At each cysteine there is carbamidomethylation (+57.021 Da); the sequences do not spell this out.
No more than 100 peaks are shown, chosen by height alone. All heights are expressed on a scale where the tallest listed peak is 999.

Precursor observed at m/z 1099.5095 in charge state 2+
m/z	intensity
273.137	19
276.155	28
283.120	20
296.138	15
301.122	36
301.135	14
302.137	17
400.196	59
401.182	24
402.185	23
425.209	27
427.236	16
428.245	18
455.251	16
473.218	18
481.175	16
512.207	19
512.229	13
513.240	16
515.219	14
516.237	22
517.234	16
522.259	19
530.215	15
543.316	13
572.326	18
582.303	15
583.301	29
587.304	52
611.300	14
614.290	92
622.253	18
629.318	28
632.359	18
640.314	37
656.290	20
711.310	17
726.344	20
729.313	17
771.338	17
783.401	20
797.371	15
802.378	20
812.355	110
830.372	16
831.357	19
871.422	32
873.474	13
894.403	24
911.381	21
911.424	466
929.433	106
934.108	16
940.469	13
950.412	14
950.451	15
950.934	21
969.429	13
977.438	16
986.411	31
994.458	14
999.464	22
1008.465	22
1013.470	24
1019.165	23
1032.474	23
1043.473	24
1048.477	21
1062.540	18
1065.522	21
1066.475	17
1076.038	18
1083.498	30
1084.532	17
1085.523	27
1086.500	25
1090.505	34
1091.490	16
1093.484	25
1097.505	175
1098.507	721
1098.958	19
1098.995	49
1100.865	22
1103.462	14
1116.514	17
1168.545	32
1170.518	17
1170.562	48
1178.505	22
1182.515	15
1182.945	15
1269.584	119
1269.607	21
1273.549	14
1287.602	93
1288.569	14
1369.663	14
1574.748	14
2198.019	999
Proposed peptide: NWVDVDTVTAWPSSNTSYR 0.99
Modifications: none
Chemical formula: C97H140N26O33
Bonds covered: 12 of 18
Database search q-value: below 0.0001
Organism: Caulobacter vibrioides
Observed mass: 2197.004 Da
Residues the ladder does not order: N1-W2, P12-S14, N15-T16, S17-R19
Peak annotations:
  425.21 y(3)
  640.31 y(5)
  911.42 y(8)
  1097.51 y(9)
  1168.55 y(10)
  1269.58 y(11)
  301.14 b(2)
  400.20 b(3)
  515.22 b(4)
  614.29 b(5)
  729.31 b(6)
  830.37 b(7)
  929.43 b(8)
  1287.60 b(11)
  894.40 y(8)-17
  726.34 y(13)-18^2+
  283.12 b(2)-18
  711.31 b(6)-18
  812.36 b(7)-18
  1013.47 b(9)-17
  1083.50 b(10)-18
  273.14 a(2)
  802.38 a(7)
  1090.51 precursor-18^2+
  2198.02 precursor
  401.18 internal WVD

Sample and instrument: Sampled organism(s): Caulobacter vibrioides NA1000. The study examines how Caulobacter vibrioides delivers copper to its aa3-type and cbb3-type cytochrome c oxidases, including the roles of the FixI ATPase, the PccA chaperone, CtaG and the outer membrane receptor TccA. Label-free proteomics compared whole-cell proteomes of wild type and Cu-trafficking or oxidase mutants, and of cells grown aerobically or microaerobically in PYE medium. Recorded for this sample: strain: NA1000; material: whole cells. Proteolysis: trypsin. The experiment used timsTOF Pro as its mass spectrometer.